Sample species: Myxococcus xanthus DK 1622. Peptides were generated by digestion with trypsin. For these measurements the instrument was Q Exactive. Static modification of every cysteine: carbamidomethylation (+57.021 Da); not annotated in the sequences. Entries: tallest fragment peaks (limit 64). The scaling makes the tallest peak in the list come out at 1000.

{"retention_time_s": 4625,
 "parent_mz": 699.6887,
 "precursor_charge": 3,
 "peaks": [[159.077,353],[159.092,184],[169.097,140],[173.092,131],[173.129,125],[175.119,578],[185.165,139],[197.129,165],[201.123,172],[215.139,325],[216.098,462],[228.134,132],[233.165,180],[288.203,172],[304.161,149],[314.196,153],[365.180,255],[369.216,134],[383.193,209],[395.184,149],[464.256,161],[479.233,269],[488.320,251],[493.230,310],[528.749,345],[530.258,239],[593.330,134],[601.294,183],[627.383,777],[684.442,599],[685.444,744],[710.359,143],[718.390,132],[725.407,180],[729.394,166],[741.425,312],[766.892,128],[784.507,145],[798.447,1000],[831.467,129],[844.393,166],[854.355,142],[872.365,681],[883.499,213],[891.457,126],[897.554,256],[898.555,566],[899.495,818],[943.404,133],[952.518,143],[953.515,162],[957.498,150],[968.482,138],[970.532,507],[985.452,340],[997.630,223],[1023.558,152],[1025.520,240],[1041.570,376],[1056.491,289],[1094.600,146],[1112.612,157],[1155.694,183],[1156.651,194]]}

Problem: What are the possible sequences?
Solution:
1. AWHGN[Deamidated]GTFLAAATGNPELLR, 90%

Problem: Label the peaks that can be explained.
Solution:
175.12	y_1
288.20	y_2
627.38	y_5
314.20	y_5++
741.43	y_6
798.45	y_7
899.50	y_8
970.53	y_9
1041.57	y_10
1112.61	y_11
395.18	b_3
872.37	b_8
985.45	b_9
493.23	b_9++
1056.49	b_10
528.75	b_10++
952.52	y_9-H2O
1023.56	y_10-H2O
1094.60	y_11-H2O
854.36	b_8-H2O
159.08	int. GT
173.09	int. AT
159.09	imm W
953.52	y_9-H2O iso1

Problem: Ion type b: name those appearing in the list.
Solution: b3, b8, b9 and b10.